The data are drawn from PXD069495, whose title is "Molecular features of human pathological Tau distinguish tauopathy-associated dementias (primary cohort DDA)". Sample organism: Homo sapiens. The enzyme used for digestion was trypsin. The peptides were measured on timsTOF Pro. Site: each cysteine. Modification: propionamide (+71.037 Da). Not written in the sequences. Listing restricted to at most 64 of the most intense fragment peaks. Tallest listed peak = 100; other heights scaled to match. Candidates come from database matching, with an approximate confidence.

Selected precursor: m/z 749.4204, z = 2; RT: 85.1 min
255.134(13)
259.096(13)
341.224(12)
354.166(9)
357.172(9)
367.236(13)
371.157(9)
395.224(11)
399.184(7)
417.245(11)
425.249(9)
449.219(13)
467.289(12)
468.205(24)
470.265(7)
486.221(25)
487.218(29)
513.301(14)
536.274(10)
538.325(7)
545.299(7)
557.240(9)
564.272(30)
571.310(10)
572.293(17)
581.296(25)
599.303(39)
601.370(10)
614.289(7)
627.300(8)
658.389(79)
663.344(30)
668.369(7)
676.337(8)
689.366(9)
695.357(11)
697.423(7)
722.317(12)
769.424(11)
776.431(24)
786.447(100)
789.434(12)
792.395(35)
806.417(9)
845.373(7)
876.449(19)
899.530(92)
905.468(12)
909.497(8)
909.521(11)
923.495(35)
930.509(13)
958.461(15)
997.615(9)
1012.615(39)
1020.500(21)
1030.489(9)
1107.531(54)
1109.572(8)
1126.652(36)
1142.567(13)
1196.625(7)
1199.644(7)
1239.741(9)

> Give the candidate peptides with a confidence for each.
#1 EELNIIQGALELR (prob. 99%)

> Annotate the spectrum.
ion	m/z
b2	259.10
b3-H2O	354.17
y3	417.25
b4-H2O	468.21
b4	486.22
y4-NH3	513.30
a5	571.31
b5-H2O	581.30
b5	599.30
y5	601.37
y6	658.39
b6-NH3	695.36
y7-NH3	769.42
y7	786.45
y8	899.53
y9	1012.62
y10	1126.65
y11	1239.74

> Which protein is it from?
Metal transporter CNNM1 (CNNM1, Q9NRU3), residues 413 to 425; the same sequence is also encoded elsewhere (other genes: 1).

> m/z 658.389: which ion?
m/z 658.389: y6, the last 6 residues (GALELR), charge 1+.

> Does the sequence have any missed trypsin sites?
Missed cleavages: none.